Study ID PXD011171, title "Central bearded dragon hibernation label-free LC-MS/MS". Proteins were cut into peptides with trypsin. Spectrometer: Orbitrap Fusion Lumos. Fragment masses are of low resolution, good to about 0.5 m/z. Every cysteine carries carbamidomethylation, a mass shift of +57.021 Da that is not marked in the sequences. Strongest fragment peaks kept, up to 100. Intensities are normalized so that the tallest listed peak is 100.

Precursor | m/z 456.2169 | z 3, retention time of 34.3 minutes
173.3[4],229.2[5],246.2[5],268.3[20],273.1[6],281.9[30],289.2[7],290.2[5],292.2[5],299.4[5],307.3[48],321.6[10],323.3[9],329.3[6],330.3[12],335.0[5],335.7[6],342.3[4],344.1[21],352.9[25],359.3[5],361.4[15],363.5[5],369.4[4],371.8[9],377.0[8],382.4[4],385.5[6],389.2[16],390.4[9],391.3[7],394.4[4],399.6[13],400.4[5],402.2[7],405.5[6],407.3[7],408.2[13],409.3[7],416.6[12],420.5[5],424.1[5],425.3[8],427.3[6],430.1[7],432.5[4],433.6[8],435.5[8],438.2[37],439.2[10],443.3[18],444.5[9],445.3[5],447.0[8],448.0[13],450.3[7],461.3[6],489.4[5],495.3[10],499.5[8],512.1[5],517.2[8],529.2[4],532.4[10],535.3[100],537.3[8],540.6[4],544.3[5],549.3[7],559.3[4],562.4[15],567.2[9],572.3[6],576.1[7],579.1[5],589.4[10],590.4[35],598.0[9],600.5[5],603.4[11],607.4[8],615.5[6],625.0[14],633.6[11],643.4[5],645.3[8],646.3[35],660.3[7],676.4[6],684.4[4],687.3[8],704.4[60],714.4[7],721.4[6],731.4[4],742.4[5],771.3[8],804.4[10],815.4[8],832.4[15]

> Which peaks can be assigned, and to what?
307.3: y2 +CK
438.2: y3 +M
535.3: y4 +P
268.3: y4^2+
389.2: y6^2+ +NQ
598.0: y9^2+ +RNF
633.6: y10^2+ +A
329.3: b3 +TAR
443.3: b4 +N
590.4: b5 +F
704.4: b6 +N
352.9: b6^2+
832.4: b7 +Q
289.2: y2-H2O
646.3: y5-NH3
439.2: y3 iso1

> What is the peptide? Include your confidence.
TARNFNQPMCK
Certainty: 99%
Other possibilities: n/a

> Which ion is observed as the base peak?
m/z 535.3 is due to y4, that is, the last 4 residues (PMCK), charge 1+.

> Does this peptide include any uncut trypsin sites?
1 in total, after R3.